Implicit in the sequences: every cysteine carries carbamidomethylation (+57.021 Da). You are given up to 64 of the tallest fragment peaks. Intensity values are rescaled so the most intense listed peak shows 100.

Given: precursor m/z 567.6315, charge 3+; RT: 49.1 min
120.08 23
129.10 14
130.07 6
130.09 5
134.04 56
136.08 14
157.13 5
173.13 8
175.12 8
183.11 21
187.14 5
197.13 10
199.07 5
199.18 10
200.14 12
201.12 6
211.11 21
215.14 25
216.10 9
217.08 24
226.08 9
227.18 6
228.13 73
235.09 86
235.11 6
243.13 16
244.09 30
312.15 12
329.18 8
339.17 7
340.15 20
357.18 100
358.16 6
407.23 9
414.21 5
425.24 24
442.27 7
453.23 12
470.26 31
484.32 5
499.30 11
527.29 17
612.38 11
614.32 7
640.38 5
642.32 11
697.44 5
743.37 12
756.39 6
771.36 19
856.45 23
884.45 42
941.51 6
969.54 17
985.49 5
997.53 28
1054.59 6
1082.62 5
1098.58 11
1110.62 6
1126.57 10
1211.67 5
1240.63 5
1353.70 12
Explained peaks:
134.04  y1
235.09  y2
228.13  b2
357.18  b3
470.26  b4
1353.70  b11
217.08  y2-H2O
743.37  y6-H2O
856.45  y7-H2O
211.11  b2-NH3
339.17  b3-H2O
340.15  b3-NH3
453.23  b4-NH3
200.14  a2
329.18  a3
442.27  a4
187.14  int. IT-CO
197.13  int. IT-H2O
199.18  int. II-CO
215.14  int. IT
216.10  int. NE-CO
226.08  int. NE-H2O
227.18  int. II
243.13  int. EI
244.09  int. NE
358.16  int. IED
414.21  int. REQ
527.29  int. IREQ
Sequences that fit:
1. LNEIIEDIREQITD (0.90)
Intensity explained: 62%; Backbone bonds with an ion: 6 of 13; Precursor neutral mass: 1699.873 Da; Order taken from the database: L1-N2, I5-Q11

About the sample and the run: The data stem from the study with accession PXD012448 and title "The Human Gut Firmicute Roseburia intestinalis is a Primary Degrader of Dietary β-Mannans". Taxonomy: Roseburia intestinalis L1-82. The protease here was trypsin. For these measurements the instrument was Q Exactive and fragmentation was done by HCD.